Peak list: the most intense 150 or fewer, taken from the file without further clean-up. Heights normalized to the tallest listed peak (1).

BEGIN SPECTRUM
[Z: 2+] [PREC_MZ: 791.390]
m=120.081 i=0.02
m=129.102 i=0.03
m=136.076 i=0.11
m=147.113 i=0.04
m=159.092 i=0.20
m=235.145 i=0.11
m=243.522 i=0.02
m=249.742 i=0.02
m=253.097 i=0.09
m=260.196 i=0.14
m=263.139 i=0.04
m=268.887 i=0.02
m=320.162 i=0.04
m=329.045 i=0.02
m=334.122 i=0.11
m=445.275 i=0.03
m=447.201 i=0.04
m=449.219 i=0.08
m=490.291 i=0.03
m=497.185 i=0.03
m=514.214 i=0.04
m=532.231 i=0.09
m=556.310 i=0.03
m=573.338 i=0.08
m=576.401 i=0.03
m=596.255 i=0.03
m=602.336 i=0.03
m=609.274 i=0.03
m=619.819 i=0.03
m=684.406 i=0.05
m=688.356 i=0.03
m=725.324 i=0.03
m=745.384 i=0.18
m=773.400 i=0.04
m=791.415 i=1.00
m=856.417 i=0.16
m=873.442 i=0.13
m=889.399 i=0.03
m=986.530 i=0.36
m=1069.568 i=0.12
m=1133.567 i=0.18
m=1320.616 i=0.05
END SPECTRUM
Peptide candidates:
1) VYWM[+15.9949]LQGDQGQLK (prob. 99%)
Modified residues: oxidation on M4
Calculated monoisotopic mass: 1580.7657 Da
Explained intensity: 57%
Bond coverage: 10 of 12
Residues whose order the peaks leave open: V1-Y2, G10-Q11
Peak labels:
129.102: y1-H2O
136.076: Imm-Y
147.113: y1
159.092: Imm-W
235.145: a2
260.196: y2
263.139: b2
334.122: internal WM[+15.9949]
445.275: y4
449.219: b3
497.185: internal YWM[+15.9949]
556.310: y5-NH3
573.338: y5
596.255: b4
688.356: y6
745.384: y7
773.400: b6-CH4SO
856.417: y8-NH3
873.442: y8
986.530: y9
1069.568: y10-CH4SO
1133.567: y10

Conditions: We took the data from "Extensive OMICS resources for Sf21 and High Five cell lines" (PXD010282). Species in the dataset: Spodoptera frugiperda and Trichoplusia ni. Conditions of this sample: strain: High Five; material: cells; extract: tryptic peptides, high pH reversed-phase prefractionated; method: MaxQuant Andromeda peak list, HCD FTMS. The protease used was trypsin. Fragments with a clear isotope pattern were recalculated as singly charged ions.